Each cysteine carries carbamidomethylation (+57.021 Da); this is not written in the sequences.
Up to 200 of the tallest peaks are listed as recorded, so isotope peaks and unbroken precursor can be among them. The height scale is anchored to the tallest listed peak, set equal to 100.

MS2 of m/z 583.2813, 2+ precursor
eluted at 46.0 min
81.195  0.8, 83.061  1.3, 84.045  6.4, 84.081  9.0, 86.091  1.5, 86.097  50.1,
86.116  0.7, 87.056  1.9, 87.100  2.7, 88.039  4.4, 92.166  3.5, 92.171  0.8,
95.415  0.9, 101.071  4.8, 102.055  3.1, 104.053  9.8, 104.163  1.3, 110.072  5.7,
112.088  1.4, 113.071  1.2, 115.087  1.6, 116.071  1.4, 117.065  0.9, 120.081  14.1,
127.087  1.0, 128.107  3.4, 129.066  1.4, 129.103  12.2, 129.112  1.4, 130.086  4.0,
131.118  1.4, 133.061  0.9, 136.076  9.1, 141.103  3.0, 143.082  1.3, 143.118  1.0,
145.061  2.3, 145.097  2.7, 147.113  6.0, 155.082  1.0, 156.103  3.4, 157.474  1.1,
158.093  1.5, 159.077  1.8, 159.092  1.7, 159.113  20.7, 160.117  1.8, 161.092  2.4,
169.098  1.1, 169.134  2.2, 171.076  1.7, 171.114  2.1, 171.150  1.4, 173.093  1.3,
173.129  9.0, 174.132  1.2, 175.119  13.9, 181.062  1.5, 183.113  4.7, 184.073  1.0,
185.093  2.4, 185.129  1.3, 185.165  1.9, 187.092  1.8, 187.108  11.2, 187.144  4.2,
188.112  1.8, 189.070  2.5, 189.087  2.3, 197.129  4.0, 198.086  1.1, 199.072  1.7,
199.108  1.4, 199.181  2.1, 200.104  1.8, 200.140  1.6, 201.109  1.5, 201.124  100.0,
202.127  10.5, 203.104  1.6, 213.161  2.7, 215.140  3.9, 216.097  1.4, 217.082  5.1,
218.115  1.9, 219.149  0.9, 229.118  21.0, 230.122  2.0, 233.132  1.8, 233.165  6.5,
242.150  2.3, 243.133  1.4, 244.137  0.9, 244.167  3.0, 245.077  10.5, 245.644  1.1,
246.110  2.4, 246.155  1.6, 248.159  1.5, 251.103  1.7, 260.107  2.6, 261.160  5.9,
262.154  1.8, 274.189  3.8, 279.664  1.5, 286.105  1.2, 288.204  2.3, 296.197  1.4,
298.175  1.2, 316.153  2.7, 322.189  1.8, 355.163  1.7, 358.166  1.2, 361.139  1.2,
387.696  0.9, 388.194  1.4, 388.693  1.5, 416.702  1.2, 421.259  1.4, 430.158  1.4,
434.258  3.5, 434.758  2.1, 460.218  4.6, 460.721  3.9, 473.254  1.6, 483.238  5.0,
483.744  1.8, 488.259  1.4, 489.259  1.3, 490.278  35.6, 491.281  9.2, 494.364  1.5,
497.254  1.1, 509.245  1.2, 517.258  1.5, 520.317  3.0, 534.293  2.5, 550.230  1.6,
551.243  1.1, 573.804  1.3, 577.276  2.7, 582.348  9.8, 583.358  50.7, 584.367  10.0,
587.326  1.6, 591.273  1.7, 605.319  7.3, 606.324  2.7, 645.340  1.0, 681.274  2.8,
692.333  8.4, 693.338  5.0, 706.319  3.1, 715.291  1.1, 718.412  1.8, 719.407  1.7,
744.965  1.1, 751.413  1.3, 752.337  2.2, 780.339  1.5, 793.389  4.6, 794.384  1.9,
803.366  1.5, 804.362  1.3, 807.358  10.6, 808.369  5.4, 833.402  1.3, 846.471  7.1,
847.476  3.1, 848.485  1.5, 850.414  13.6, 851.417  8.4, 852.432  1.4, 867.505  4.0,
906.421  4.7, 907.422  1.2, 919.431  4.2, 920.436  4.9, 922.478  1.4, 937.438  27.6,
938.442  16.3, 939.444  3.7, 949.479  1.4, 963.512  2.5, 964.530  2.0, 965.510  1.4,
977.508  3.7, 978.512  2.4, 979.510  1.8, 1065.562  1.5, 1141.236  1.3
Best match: DISGTSDPFAR
ID confidence: 99%
Modifications: none; Molecular formula: C49H76N14O19; Monoisotopic mass: 1164.5411 Da; Explained intensity: 46%; Bond coverage: 7 of 10; Protein match: RasGAP-activating-like protein 1 (Rasal1, Q9Z268); Residues: 149-159; Neutral mass: 1164.548 Da; Order not shown by the fragments: D1-I2, S6-D7, P8-F9
Ions assigned:
- y1 +R, 175.119
- y2 +A, 246.155
- y4 +PF, 490.278
- y6 +SD, 692.333
- y7 +T, 793.389
- y8 +G, 850.414
- y9 +S, 937.438
- b2 +DI, 229.118
- b3 +S, 316.153
- y1-NH3, 158.093
- y4-NH3, 473.254
- y7-H2O²⁺, 388.194
- y8-H2O²⁺, 416.702
- y9-H2O, 919.431
- y9-H2O²⁺, 460.218
- y10-NH3²⁺, 517.258
- b4-H2O, 355.163
- a1, 88.039
- a2, 201.124
- int. SG-CO, 117.065
- int. SG, 145.061
- int. GT, 159.077
- int. TS-CO, 161.092
- int. TS-H2O, 171.076
- int. TS, 189.087
- int. SGT, 246.110
- int. GTSD, 361.139
- L/I immonium, 86.097
- R-NH3 immonium, 112.088
- F immonium, 120.081
- L/I immonium M+1, 87.100
- a2 M+1, 202.127
- b2 M+1, 230.122
- y9-H2O²⁺ M+1, 460.721
- y4 M+1, 491.281
- y6 M+1, 693.338
- y8 M+1, 851.417
- y9-H2O M+1, 920.436
- y9 M+1, 938.442
- y9 M+2, 939.444
Likely co-fragmented peptide: SVMGALASQATK/2 at m/z 582.31, with y1 147.113, b2 187.108, y2 248.159, y5 534.293, y7 718.412, y9 846.471, y10 977.508

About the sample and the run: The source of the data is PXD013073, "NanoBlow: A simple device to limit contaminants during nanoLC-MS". The specimen is from Mus musculus. The study tests a simple gas-curtain device (NanoBlow) that keeps contaminant ions out of the mass spectrometer inlet during nanoLC-MS. A mouse brain tryptic digest was injected repeatedly at two peptide loads to follow contaminant build-up and peptide identifications over many injections. Sample details: material: brain tryptic digest; dose: 100 ng peptide injected. The proteins had been digested by trypsin. Fragmentation by HCD; spectra measured on Q Exactive.